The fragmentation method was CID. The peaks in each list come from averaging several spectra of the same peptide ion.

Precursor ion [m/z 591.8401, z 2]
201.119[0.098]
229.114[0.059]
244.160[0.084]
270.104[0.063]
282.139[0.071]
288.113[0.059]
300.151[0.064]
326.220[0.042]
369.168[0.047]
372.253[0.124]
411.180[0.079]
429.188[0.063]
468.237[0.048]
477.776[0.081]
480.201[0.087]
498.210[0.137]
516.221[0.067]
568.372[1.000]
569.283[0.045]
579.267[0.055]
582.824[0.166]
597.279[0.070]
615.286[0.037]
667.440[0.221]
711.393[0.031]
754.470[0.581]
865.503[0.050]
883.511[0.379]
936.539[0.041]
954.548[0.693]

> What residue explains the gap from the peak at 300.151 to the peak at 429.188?
For a gap of 129.037, the match is glutamate (E), with residue mass 129.043.

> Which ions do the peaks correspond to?
- 244.160: y2 +PK
- 372.253: y3 +K
- 568.372: y5 +PV
- 667.440: y6 +V
- 754.470: y7 +S
- 883.511: y8 +E
- 954.548: y9 +A
- 477.776: y9^2
- 229.114: b2 +EV
- 300.151: b3 +A
- 429.188: b4 +E
- 516.221: b5 +S
- 615.286: b6 +V
- 865.503: y8-H2O
- 936.539: y9-H2O
- 282.139: b3-H2O
- 411.180: b4-H2O
- 498.210: b5-H2O
- 597.279: b6-H2O
- 201.119: a2
- 582.824: p-H2O^2
- 270.104: int. AES-H2O
- 288.113: int. AES

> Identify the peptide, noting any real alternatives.
EVAESVPVKPK
Match confidence: very strong, 99%

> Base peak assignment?
m/z 568.372 is labelled y5, which refers to the last 5 residues (PVKPK), charge 1+.

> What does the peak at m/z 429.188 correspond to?
The ion b4 accounts for m/z 429.188: the first 4 residues (EVAE), charge 1+.

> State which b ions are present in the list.
b2, b3, b4, b5 and b6.